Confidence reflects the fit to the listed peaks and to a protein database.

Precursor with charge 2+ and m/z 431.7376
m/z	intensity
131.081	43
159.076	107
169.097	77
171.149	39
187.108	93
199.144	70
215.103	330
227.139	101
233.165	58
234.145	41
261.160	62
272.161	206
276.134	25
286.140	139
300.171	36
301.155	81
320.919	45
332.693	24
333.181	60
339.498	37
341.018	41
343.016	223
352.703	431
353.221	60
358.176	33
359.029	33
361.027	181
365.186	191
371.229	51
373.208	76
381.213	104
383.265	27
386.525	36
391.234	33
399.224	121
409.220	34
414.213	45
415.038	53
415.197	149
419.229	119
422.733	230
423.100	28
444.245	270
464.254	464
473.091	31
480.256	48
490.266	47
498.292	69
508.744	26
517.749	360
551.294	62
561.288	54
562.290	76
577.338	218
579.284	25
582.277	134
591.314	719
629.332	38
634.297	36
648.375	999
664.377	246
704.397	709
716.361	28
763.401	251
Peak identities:
234.145: y2 +SK
365.186: y3 +M
464.254: y4 +V
577.338: y5 +L
648.375: y6 +A
763.401: y7 +D
215.103: b2 +VD
286.140: b3 +A
399.224: b4 +L
498.292: b5 +V
629.332: b6 +M
716.361: b7 +S
381.213: b4-H2O
187.108: a2
371.229: a4
422.733: p-H2O 2+
Peptide: VDALVMSK, probability 99%
Modified residues: none; Theoretical neutral mass: 861.4630 Da; Precursor mass error: -2.7 ppm; Intensity explained: 38%; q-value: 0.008; From protein: Poly(ribitol-phosphate) beta-N-acetylglucosaminyltransferase TarS (tarS, A0A0H3JPC6); Organism: Staphylococcus aureus; Observed mass: 861.461 Da

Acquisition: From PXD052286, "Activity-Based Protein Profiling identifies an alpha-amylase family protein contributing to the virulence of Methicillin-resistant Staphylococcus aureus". Sample species: Staphylococcus aureus. Live cells labelled with biotinylated probes (2 µM) or DMSO, lysed in RIPA, streptavidin enrichment, on-bead trypsin digestion, C18 cleanup; nanoLC C18 60 min gradient, Orbitrap Exploris 480 DDA Top20; Proteome Discoverer 2.5. Sample conditions: strain: USA300 JE2; material: cells; medium: tryptic soy agar with 100 mM MgCl2; time: 24 h growth; extract: streptavidin enrichment of probe-labelled proteins. The digest was prepared with trypsin. Spectra were acquired by CID fragmentation.